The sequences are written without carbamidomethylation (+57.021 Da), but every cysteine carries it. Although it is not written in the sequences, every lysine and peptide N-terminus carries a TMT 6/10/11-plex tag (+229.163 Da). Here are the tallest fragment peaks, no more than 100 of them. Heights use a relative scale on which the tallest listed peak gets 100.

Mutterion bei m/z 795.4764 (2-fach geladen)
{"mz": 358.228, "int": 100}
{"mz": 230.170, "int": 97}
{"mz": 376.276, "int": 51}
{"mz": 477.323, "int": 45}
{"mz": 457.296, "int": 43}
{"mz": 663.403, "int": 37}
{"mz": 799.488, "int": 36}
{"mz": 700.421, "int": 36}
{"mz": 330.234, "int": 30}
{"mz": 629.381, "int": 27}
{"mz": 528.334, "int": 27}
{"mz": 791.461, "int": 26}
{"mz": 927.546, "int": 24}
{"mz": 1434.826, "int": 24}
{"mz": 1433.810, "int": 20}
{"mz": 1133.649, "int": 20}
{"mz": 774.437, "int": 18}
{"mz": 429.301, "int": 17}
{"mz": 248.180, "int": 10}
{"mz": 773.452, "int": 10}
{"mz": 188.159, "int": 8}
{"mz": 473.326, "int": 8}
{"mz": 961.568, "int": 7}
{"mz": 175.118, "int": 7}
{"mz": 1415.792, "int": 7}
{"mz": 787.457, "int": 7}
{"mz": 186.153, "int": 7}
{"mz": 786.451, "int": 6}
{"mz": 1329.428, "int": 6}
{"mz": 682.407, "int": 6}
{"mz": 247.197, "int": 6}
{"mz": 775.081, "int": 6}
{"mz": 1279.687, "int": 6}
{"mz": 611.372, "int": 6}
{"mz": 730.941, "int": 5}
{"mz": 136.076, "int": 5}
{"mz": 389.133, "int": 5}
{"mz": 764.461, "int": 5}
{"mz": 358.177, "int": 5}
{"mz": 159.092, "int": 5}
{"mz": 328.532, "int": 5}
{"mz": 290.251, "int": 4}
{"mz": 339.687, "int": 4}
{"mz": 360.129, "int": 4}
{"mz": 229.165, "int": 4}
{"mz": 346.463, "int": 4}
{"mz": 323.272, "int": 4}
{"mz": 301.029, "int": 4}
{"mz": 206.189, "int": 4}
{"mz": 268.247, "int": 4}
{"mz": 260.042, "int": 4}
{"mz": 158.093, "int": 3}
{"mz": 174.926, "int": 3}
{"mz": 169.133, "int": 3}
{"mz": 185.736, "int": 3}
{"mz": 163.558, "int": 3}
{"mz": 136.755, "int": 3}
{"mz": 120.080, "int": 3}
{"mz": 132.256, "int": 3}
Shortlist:
#1 QVATAVQWTK [99%]
PTMs: only the fixed ones | Mass error: +2.5 ppm | Bonds covered: 9 of 9 | Protein: Integrin alpha-5 (ITGA5, P08648) | Protein positions: 981-990 | Residues the ladder does not order: none
Explained peaks: 358.228 -> b1 | 230.170 -> whole tag | 376.276 -> y1 | 477.323 -> y2 | 457.296 -> b2 | 663.403 -> y3 | 799.488 -> b6 | 700.421 -> b5 | 330.234 -> a1 | 629.381 -> b4 | 528.334 -> b3 | 791.461 -> y4 | 927.546 -> b7 | 1133.649 -> y8 | 774.437 -> y4-NH3 | 429.301 -> a2 | 773.452 -> y4-H2O | 961.568 -> y6 | 682.407 -> b5-H2O | 611.372 -> b4-H2O | 159.092 -> imm W

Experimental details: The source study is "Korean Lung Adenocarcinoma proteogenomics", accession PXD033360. The sample was taken from Homo sapiens. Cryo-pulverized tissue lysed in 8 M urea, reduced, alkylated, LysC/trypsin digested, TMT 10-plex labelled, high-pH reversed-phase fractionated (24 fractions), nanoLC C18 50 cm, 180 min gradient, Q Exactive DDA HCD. Conditions of this sample: material: lung tissue; clinical group: never-smoker lung adenocarcinoma without EGFR or ALK alteration; extract: tryptic peptides, high-pH reversed-phase fraction, global proteome; fraction: 16. Cleavage enzyme: trypsin. MS2 spectra: HCD, acquired on Q Exactive.